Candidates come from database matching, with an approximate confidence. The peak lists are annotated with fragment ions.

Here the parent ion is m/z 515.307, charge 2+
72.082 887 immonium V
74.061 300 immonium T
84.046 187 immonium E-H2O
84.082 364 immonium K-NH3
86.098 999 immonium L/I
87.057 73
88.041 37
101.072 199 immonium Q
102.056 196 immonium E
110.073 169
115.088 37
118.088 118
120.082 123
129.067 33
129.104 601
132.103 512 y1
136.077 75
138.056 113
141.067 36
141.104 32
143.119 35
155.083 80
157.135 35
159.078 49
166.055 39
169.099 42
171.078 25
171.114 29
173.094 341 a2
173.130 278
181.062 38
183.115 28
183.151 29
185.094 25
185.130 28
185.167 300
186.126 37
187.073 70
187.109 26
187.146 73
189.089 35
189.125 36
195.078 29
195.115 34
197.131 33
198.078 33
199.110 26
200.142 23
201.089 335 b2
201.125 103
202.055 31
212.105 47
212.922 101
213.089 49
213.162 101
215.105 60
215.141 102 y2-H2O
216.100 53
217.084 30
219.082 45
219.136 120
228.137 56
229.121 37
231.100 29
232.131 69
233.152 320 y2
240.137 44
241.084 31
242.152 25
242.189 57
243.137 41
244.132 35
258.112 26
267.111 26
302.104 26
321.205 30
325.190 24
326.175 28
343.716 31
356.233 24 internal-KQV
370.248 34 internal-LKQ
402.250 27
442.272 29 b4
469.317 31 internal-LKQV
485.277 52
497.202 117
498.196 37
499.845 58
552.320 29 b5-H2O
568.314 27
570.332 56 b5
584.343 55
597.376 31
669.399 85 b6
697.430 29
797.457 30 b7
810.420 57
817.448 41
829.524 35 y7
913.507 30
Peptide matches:
#1 AELKQVQTL - 0.99
Monoisotopic mass: 1028.5866 Da
Cleavages seen: 6 of 8
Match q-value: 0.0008
Source protein: Microtubule-actin cross-linking factor 1, isoforms 1/2/3/4/5 (MACF1, Q9UPN3)
Protein positions: 3872-3880
Measured neutral mass: 1028.599 Da

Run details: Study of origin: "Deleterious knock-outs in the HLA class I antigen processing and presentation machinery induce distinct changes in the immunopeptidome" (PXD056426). Organism(s): Homo sapiens. HLA-I complexes immunoprecipitated with cross-linked W6/32 antibody from 10^8 cells, C18 desalting, iRT spike-in; Easy-nLC 1200 with 450 mm C18 column, 120 min gradient, Q Exactive HF-X, DDA Top20 and DIA. Enzyme: none (no digestion step). MS/MS fragmentation: HCD.